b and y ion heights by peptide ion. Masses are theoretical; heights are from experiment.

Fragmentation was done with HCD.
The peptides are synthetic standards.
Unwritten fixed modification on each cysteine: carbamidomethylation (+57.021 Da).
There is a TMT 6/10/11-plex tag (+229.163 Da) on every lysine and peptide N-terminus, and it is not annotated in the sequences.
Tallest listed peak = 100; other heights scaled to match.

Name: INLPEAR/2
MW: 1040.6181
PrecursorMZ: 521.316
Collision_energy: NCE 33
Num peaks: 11
175.119 24 y1
246.156 100 y2
343.254 13 b1
457.297 16 b2
472.251 7 y4
570.381 31 b3
585.336 3 y5
667.434 1 b4
699.378 11 y6
796.477 38 b5
867.514 6 b6

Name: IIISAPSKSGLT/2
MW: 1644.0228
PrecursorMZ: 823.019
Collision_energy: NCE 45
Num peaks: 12
343.254 100 b1
456.338 62 b2
569.422 23 b3
656.454 22 b4
727.492 6 b5
734.461 4 y5
821.493 3 y6
911.576 1 b7
918.546 13 y7
989.583 3 y8
1076.615 3 y9
1189.699 1 y10

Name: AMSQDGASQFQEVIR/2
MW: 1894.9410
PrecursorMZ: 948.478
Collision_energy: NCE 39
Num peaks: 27
175.119 70 y1
288.203 14 y2
301.207 100 b1
387.271 29 y3
432.248 51 b2
516.314 9 y4
519.280 28 b3
644.373 9 y5
647.338 18 b4
762.365 56 b5
791.441 9 y6
819.387 23 b6
890.424 26 b7
919.500 6 y7
977.456 13 b8
1006.532 10 y8
1077.569 8 y9
1105.515 15 b9
1134.590 64 y10
1249.617 10 y11
1252.583 6 b10
1377.676 4 y12
1380.641 2 b11
1464.708 6 y13
1509.684 3 b12
1595.748 4 y14
1608.753 1 b13

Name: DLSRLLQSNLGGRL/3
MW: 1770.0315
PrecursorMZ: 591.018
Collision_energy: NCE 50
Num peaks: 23
132.102 8 y1
288.203 5 y2
345.197 100 b1
351.211 32 b4 2+
402.246 44 y4
407.753 11 b5 2+
458.281 64 b2
464.295 17 b6 2+
515.330 13 y5
528.324 20 b7 2+
545.313 41 b3
571.840 11 b8 2+
628.862 27 b9 2+
629.373 33 y6
657.386 30 y12 2+
685.404 33 b10 2+
701.414 2 b4
713.914 6 b11 2+
716.405 18 y7
742.425 4 b12 2+
844.464 29 y8
957.548 23 y9
1070.632 5 y10

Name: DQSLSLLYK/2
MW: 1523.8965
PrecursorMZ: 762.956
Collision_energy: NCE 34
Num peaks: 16
345.197 74 b1
376.276 100 y1
473.256 41 b2
539.339 89 y2
560.288 37 b3
652.423 63 y3
673.372 40 b4
760.404 52 b5
765.507 35 y4
852.539 61 y5
873.488 53 b6
965.623 23 y6
986.572 60 b7
1052.655 28 y7
1149.635 23 b8
1180.714 17 y8

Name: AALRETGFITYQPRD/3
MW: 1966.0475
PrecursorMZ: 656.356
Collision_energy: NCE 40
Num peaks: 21
134.045 11 y1
301.207 55 b1
321.218 41 b4 2+
372.244 76 b2
385.740 10 b5 2+
387.199 65 y3
464.774 18 b7 2+
485.328 52 b3
515.257 24 y4
538.309 68 b8 2+
594.851 71 b9 2+
645.374 96 b10 2+
678.321 38 y5
726.906 20 b11 2+
779.368 100 y6
790.935 30 b12 2+
892.452 50 y7
1039.521 29 y8
1096.542 22 y9
1197.590 23 y10
1326.632 12 y11

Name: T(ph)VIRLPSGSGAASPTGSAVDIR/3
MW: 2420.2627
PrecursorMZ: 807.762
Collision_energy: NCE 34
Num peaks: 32
175.119 13 y1
288.203 100 y2
390.223 9 b4 2+
403.230 2 y3
411.184 5 b1
446.765 2 b5 2+
458.248 6 y9 2+
501.764 2 y10 2+
573.336 1 y5
623.337 2 b3
639.344 2 b10 2+
660.367 1 y6
674.863 4 b11 2+
710.382 6 b12 2+
717.389 5 y7
753.898 3 b13 2+
779.438 2 b4
802.424 5 b14 2+
818.437 5 y8
892.522 1 b5
899.974 2 y19 2+
915.489 14 y9
956.516 3 y20 2+
1002.521 5 y10
1006.050 6 y21 2+
1010.027 2 b19 2+
1067.541 8 b20 2+
1073.559 3 y11
1133.628 2 b8
1201.617 1 y13
1529.755 2 y17
1642.839 1 y18

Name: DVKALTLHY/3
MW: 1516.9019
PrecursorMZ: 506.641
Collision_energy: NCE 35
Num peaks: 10
182.081 2 y1
319.140 22 y2
345.197 3 b1
401.265 4 b3 2+
436.784 12 b4 2+
444.266 1 b2
493.326 25 b5 2+
543.850 100 b6 2+
600.392 75 b7 2+
668.921 1 b8 2+